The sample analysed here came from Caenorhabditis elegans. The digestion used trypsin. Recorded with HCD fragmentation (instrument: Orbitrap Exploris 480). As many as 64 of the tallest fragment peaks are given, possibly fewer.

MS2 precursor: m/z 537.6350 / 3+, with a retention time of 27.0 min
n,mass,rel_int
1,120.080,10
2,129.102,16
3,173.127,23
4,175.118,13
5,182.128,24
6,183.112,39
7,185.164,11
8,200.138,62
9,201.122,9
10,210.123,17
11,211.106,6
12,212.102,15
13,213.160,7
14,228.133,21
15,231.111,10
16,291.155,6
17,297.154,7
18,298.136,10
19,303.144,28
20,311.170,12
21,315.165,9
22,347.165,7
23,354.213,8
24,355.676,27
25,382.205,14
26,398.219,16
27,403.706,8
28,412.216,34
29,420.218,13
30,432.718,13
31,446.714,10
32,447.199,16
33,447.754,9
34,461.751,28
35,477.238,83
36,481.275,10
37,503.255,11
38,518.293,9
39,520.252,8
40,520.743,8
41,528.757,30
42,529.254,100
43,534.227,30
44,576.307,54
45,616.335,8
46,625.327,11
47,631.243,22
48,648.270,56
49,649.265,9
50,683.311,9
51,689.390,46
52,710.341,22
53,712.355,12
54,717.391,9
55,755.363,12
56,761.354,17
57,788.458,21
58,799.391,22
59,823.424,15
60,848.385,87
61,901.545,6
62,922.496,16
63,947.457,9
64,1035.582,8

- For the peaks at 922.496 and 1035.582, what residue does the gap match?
  The gap is 113.086, which matches leucine or isoleucine (L/I), residue mass 113.084.

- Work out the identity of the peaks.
  y1 175.118; b5 2+ 291.155; b6-NH3 2+ 347.165; b6 2+ 355.676; b7-NH3 2+ 403.706; b7 2+ 412.216; y4 420.218; b8 2+ 461.751; y5 477.238; b9 2+ 518.293; y6 576.307; b12-NH3 2+ 616.335; y7 689.390; b6 710.341; y8 788.458; b7 823.424; y9 901.545; b8 922.496; b9 1035.582

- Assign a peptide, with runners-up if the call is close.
  KTDVHEIVLVGGSTR, 0.99